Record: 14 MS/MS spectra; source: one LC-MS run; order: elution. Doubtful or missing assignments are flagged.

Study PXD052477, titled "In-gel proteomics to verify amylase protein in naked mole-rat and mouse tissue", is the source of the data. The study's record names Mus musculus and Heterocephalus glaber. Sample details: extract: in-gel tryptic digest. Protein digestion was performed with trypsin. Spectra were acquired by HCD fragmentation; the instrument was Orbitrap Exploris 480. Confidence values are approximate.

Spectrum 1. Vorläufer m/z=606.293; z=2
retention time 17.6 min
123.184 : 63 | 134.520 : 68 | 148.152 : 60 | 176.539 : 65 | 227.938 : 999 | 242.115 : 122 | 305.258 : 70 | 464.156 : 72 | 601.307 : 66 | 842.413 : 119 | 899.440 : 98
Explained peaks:
ion	m/z
y7+	601.31
y10+	842.41
y11+	899.44
b3+	242.12
Proposed peptides:
1. (ac)-AGAAGPGSGPGSAGR, high, 90%
Calculated monoisotopic mass: 1210.5691 Da | Cleavages seen: 4 of 14 | Taxon: Heterocephalus glaber | Measured neutral mass: 1210.571 Da | Stretches of unproven order: A1-A3, P6-S8, G9-R15

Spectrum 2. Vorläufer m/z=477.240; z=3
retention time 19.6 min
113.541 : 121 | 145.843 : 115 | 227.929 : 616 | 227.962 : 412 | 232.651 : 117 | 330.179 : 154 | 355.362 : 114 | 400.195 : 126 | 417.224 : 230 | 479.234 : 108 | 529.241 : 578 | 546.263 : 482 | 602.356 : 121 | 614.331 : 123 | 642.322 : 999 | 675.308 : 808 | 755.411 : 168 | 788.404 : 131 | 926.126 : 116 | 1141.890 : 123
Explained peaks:
ion	m/z
y3+	417.22
y4+	546.26
y5+	675.31
y6+	788.40
b3+	400.20
b4+	529.24
b5+	642.32
b6+	755.41
a5+	614.33
Proposed peptides:
1. QRDELIEENQR, very high, 99%
Calculated monoisotopic mass: 1428.6957 Da | Cleavages seen: 6 of 10 | Measured neutral mass: 1428.698 Da | Stretches of unproven order: Q1-D3, N9-R11

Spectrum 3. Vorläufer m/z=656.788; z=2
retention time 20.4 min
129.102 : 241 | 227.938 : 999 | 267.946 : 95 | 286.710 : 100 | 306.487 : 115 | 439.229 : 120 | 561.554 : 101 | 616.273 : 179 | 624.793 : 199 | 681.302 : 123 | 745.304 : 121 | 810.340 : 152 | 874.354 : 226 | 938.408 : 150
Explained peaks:
ion	m/z
y5+	745.30
y6+	874.35
b4+	439.23
y6-CH4SO+	810.34
y7-CH4SO+	938.41
b6-H2O+	681.30
Proposed peptides:
1. (pyro)-QAKQEMM(ox)EYR, low, 45%
2. (pyro)-QAKQEM(ox)MEYR, very low, 10%
3. other, low, 45%
Measured neutral mass: 1311.561 Da

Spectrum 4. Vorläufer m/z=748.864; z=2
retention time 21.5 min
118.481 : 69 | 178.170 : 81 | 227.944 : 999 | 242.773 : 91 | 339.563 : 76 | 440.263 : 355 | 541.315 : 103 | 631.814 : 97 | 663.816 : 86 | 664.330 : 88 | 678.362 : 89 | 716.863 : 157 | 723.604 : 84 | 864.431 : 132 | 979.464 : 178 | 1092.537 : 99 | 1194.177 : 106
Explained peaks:
ion	m/z
y4+	440.26
y5+	541.32
y6+	678.36
y8+	864.43
y9+	979.46
y10+	1092.54
y12++	663.82
y12-CH4SO++	631.81
p-CH4SO++	716.86
Proposed peptides:
1. AVSM(ox)LDADHTPPAR, very high, 99%
Calculated monoisotopic mass: 1495.7089 Da | Cleavages seen: 7 of 13 | Measured neutral mass: 1495.713 Da | Stretches of unproven order: A1-V2, S3-M4, A7-D8, P11-R14

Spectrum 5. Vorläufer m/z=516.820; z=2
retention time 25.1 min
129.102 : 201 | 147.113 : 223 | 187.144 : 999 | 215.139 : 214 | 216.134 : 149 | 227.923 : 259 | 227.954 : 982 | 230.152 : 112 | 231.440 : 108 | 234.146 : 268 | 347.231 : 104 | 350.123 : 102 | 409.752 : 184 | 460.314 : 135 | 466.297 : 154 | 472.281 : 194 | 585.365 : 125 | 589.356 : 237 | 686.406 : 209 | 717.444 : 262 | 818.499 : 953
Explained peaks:
ion	m/z
y1+	147.11
y2+	234.15
y3+	347.23
y4+	460.31
y5+	589.36
y6+	717.44
y7+	818.50
y7++	409.75
y8++	466.30
b2+	215.14
b6+	686.41
y1-H2O+	129.10
y2-H2O+	216.13
a2+	187.14
internal TK	230.15
internal LTKE	472.28
Proposed peptides:
1. TLTKELISK, very high, 99%
Calculated monoisotopic mass: 1031.6227 Da | Cleavages seen: 8 of 8 | Taxon: Heterocephalus glaber | Measured neutral mass: 1031.625 Da | Stretches of unproven order: none

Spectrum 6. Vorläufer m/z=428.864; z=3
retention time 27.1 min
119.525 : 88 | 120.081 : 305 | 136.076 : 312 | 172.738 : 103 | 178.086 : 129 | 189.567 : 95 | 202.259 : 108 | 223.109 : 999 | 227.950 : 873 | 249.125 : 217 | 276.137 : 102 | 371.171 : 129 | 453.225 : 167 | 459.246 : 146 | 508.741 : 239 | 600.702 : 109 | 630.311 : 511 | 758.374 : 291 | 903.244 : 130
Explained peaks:
ion	m/z
y3+	459.25
y5+	630.31
y6+	758.37
y7++	453.23
y6-NH3++	371.17
y8-H2O++	508.74
a2+	223.11
internal FQ	276.14
imm(F)	120.08
imm(Y)	136.08
Proposed peptides:
1. SYEFQGNHFR, high, 90%
Calculated monoisotopic mass: 1283.5683 Da | Cleavages seen: 4 of 9 | Measured neutral mass: 1283.570 Da | Stretches of unproven order: S1-E3, G6-N7, H8-R10

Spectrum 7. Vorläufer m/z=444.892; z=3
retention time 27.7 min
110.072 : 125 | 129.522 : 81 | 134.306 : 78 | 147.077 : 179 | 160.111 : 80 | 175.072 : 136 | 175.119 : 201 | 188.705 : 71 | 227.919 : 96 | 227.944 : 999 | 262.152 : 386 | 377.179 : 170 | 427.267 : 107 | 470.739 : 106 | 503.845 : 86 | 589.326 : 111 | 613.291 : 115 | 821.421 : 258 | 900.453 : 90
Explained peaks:
ion	m/z
y1+	175.12
y2+	262.15
y3+	377.18
y5+	589.33
y7+	821.42
b2+	175.07
b6+	613.29
y8-H2O++	470.74
a2+	147.08
imm(H)	110.07
Proposed peptides:
1. SSLSHTMVIDSR, very high, 99%
Calculated monoisotopic mass: 1331.6503 Da | Cleavages seen: 7 of 11 | Measured neutral mass: 1331.654 Da | Stretches of unproven order: L3-H5, V8-I9

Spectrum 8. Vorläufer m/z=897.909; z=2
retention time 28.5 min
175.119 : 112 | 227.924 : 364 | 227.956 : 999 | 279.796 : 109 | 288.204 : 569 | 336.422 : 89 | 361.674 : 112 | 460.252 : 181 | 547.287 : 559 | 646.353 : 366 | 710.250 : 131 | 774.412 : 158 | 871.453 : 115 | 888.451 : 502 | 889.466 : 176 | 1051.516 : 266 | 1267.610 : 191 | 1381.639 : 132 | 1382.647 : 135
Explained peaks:
ion	m/z
y1+	175.12
y2+	288.20
y4+	460.25
y5+	547.29
y6+	646.35
y7+	774.41
y8+	888.45
y9+	1051.52
y12+	1381.64
y12+ M+1	1382.65
Proposed peptides:
1. ANNNDNTYNQVSGDLR, very high, 99%
Calculated monoisotopic mass: 1793.7929 Da | Cleavages seen: 9 of 15 | Measured neutral mass: 1793.803 Da | Stretches of unproven order: A1-N4, D5-T7, G13-D14

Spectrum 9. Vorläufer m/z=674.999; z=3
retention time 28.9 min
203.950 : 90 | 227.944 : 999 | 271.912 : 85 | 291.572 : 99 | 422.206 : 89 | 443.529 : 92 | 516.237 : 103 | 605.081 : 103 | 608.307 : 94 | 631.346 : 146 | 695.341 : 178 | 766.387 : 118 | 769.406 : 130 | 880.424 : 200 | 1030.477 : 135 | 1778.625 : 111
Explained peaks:
ion	m/z
y4+	422.21
y6+	608.31
y7+	695.34
y8+	766.39
y9+	880.42
b5+	516.24
b10+	1030.48
Proposed peptides:
1. GDKTNQGISELNASSVGM(ox)AK, high, 90%
Calculated monoisotopic mass: 2021.9688 Da | Cleavages seen: 7 of 19 | Measured neutral mass: 2021.975 Da | Stretches of unproven order: G1-N5, Q6-E10, S15-V16, G17-K20

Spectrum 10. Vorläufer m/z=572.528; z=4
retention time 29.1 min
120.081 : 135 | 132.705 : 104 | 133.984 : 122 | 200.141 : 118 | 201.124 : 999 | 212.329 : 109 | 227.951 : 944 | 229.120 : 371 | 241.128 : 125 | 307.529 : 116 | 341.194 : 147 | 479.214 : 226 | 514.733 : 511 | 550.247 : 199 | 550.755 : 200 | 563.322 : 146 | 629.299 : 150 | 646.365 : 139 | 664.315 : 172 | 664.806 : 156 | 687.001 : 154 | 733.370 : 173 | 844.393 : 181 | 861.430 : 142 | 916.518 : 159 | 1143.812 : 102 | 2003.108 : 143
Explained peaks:
ion	m/z
y3+	341.19
y6+	733.37
y7+	861.43
y18+++	687.00
b2+	229.12
b12++	664.32
y7-NH3+	844.39
y11-NH3++	629.30
a2+	201.12
imm(F)	120.08
Proposed peptides:
1. DLAAFDRSHDQAVQTYQGHK, high, 90%
Calculated monoisotopic mass: 2286.0778 Da | Cleavages seen: 5 of 19 | Taxon: Heterocephalus glaber | Measured neutral mass: 2286.083 Da | Stretches of unproven order: D1-L2, A3-A12, T15-Q17, G18-K20

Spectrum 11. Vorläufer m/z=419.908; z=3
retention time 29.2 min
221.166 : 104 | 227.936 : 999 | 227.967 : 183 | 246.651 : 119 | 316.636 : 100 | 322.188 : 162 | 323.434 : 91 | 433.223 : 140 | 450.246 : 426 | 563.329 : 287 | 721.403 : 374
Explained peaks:
ion	m/z
y2+	322.19
y3+	450.25
y4+	563.33
y6+	721.40
y3-NH3+	433.22
Proposed peptides:
1. KGHTLGTLQFR, high, 90%
Calculated monoisotopic mass: 1256.6990 Da | Cleavages seen: 4 of 10 | Measured neutral mass: 1256.702 Da | Stretches of unproven order: K1-L5, G6-T7, F10-R11

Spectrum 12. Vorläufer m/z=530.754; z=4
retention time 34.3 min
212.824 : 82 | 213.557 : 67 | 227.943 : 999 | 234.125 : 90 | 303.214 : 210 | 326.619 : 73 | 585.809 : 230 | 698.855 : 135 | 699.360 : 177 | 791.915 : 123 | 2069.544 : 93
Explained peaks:
ion	m/z
y2+	303.21
y9++	585.81
y11++	698.86
y13++	791.92
a2+	234.13
y11++ M+1	699.36
Proposed peptides:
1. NFM(ox)ESVPEPRPSEWDKR, high, 90%
Calculated monoisotopic mass: 2118.9793 Da | Cleavages seen: 4 of 16 | Measured neutral mass: 2118.987 Da | Stretches of unproven order: N1-E4, S5-V6, P7-E8, P9-D15, K16-R17

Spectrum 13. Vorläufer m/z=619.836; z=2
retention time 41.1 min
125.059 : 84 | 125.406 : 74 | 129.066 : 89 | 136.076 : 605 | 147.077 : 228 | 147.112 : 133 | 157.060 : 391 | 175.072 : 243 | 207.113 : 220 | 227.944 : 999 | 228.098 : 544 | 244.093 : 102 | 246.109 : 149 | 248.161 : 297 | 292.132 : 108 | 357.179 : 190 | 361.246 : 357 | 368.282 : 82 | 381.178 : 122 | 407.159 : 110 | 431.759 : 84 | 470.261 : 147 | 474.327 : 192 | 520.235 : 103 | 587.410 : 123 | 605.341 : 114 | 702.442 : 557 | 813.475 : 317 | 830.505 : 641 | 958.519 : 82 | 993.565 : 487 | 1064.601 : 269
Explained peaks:
ion	m/z
y1+	147.11
y2+	248.16
y3+	361.25
y4+	474.33
y5+	587.41
y6+	702.44
y7+	830.51
y8+	993.57
y9+	1064.60
b2+	175.07
b3+	246.11
y7-NH3+	813.48
b2-H2O+	157.06
b3-H2O+	228.10
a2+	147.08
internal QD	244.09
internal YQ	292.13
internal QDL	357.18
internal YQD	407.16
internal QDLL	470.26
imm(Y)	136.08
Proposed peptides:
1. SSAYQDLLLTK, very high, 99%
Calculated monoisotopic mass: 1237.6554 Da | Cleavages seen: 9 of 10 | Measured neutral mass: 1237.657 Da | Stretches of unproven order: none

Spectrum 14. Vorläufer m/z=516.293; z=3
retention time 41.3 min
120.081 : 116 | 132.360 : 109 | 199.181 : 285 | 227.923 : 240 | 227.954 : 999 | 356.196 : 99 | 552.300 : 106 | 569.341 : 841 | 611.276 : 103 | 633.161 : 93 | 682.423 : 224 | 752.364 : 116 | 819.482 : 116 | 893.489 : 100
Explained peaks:
ion	m/z
y5+	569.34
y6+	682.42
y7+	819.48
y3-NH3+	356.20
a2+	199.18
Proposed peptides:
1. LLDAVDTHIPVPTR, low, 60%
2. other, low, 40%
Measured neutral mass: 1545.857 Da